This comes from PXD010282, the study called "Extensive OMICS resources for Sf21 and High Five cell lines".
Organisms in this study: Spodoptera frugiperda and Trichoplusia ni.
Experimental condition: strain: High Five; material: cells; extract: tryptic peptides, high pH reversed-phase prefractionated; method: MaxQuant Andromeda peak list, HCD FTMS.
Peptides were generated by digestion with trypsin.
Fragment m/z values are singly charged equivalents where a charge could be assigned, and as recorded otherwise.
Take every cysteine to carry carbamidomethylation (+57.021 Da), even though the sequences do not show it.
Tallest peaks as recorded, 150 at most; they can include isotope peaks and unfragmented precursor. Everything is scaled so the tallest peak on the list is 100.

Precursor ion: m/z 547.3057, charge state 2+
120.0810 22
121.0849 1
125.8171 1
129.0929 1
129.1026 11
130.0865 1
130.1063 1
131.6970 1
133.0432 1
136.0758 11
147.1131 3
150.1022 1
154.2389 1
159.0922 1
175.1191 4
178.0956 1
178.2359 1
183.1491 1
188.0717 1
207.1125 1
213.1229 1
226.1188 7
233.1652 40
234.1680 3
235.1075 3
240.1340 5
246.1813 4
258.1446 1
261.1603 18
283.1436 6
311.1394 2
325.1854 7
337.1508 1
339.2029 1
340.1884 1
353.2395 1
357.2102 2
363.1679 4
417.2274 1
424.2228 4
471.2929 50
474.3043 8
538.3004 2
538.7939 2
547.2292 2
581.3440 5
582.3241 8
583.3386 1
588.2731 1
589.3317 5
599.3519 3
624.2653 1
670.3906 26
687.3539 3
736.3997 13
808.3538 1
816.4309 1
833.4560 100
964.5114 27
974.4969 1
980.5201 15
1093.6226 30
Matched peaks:
147.1131: y1 +K
246.1813: y2 +V
471.2929: y4 +PQ
599.3519: y5 +Q
670.3906: y6 +A
833.4560: y7 +Y
417.2274: y7++
980.5201: y8 +F
261.1603: b2 +LF
424.2228: b3 +Y
129.1026: y1-H2O
130.0865: y1-NH3
357.2102: y3-NH3
582.3241: y5-NH3
816.4309: y7-NH3
233.1652: a2
538.3004: parent-H2O++
538.7939: parent-NH3++
207.1125: int YA-CO
226.1188: int QP
235.1075: int YA
283.1436: int FY-CO
311.1394: int FY
325.1854: int PQV
363.1679: int YAQ
120.0810: imm. F
136.0758: imm. Y
121.0849: imm. F M+1
130.1063: y1-H2O M+1
234.1680: a2 M+1
Candidates:
#1 LFYAQPQVK (confidence 99%)
Chemical formula: C53H80N12O13
Error: +0.1 ppm
Backbone bonds with an ion: 7 of 8
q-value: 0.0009
Species: Trichoplusia ni
Measured neutral mass: 1092.597 Da